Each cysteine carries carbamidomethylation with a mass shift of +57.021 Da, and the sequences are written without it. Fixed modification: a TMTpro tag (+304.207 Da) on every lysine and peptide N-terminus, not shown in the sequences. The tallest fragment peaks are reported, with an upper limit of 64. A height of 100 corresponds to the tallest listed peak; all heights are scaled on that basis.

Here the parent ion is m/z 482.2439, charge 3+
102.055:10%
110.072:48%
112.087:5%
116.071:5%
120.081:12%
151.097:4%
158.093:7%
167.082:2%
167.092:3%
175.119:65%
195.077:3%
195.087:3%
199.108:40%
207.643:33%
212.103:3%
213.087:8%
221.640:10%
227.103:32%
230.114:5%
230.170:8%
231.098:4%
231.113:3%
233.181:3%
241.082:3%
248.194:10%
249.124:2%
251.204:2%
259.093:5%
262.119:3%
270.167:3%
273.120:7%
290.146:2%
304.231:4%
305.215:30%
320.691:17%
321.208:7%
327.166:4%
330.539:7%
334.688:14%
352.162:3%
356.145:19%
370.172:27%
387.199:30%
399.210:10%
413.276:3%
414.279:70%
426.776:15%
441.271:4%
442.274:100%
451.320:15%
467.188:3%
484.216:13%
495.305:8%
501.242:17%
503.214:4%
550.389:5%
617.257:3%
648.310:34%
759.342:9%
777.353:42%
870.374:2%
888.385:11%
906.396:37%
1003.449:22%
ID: HPEEFNPDR, probability 99%
Formula: C57[13C]7H94N16[15N]2O20 | Theoretical neutral mass: 1443.7067 Da | Mass error: +2.2 ppm | Matched intensity: 81% | Protein: Cytochrome P450 2S1 (CYP2S1, Q96SQ9) | Organism: Homo sapiens | Stretches of unproven order: none
Fragment assignments: y1 (175.119); y2 (290.146); y3 (387.199); y4 (501.242); y5 (648.310); y6 (777.353); y7 (906.396); y8 (1003.449); b1 (442.274); b1 2+ (221.640); b2 2+ (270.167); b3 2+ (334.688); b4 2+ (399.210); y1-NH3 (158.093); y2-NH3 (273.120); y3-NH3 (370.172); y4-NH3 (484.216); y6-H2O (759.342); y7-H2O (888.385); a1 (414.279); int PE-CO (199.108); int NP (212.103); int PD (213.087); int PE (227.103); int EE-CO (231.098); int EE-H2O (241.082); int EE (259.093); int FN (262.119); int PEE (356.145); int PEEF (503.214); int PEEFN (617.257); E immonium (102.055); H immonium (110.072); R-NH3 immonium (112.087); F immonium (120.081); intact tag (305.215)

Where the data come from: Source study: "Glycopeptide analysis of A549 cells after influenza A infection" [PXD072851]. Cells lysed in strong lysis buffer, trypsin digestion, TMT labelling, glycopeptide enrichment with phenylboronic acid beads (glyco proteome), off-line pre-fractionation, nano-LC-MS/MS on Orbitrap (Q Exactive Plus / Exploris 480). Cleaved with trypsin. Ions fragmented via HCD.